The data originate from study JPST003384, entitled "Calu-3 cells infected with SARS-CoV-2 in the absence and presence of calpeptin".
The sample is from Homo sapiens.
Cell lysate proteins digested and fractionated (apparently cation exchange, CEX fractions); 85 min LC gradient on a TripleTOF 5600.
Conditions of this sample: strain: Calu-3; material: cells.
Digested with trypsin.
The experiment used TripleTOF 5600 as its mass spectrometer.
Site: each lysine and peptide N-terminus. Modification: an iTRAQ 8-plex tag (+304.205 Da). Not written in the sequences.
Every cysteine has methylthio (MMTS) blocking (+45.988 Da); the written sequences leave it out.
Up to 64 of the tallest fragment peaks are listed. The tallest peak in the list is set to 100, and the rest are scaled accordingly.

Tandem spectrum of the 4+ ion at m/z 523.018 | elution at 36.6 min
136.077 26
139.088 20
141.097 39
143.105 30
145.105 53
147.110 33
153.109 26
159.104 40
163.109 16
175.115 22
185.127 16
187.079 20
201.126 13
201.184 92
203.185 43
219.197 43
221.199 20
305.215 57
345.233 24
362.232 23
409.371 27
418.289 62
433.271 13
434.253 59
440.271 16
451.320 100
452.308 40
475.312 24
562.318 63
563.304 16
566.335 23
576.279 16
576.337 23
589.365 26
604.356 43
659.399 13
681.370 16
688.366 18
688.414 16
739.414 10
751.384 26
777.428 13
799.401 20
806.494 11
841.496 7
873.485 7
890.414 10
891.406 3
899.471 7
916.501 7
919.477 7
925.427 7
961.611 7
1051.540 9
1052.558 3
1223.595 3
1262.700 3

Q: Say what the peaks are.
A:
451.320 y1+
566.335 y2+
681.370 y3+
418.289 b1+
475.312 b2+
604.356 b3+
751.384 b4+
919.477 b5-H2O+

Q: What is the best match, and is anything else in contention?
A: LGEM[+15.9949]WNNTAADDK
Certainty: firm

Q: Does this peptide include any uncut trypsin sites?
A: Missed cleavages: none.

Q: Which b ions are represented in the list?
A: b1, b2, b3 and b4.

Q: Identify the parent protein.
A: High mobility group protein B1 (HMGB1, P09429), residues 129 to 141 (not unique: other genes encoding it, 1).

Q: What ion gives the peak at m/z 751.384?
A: The peak at m/z 751.384 is assigned to b4+, which represents the first 4 residues (LGEM), charge 1+.